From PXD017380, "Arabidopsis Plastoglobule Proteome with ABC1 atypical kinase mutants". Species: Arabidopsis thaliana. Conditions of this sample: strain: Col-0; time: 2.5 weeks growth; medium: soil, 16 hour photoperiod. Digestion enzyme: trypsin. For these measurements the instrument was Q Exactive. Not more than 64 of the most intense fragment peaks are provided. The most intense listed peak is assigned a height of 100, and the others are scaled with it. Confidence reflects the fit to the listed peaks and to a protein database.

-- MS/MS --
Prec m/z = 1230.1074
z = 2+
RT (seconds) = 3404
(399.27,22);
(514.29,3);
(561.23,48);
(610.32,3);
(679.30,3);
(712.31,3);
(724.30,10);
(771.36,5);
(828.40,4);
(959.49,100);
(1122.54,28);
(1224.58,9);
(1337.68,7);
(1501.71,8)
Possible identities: {"VAGDGPLGEAEDLLYPGGSFDPLGL": "low, 60%"}
Measured neutral mass: 2458.200 Da
Fragment annotation: 514.29 (y5), 561.23 (int. PGGSFD), 610.32 (b7), 959.49 (y10), 1122.54 (y11), 1224.58 (b13), 1337.68 (b14)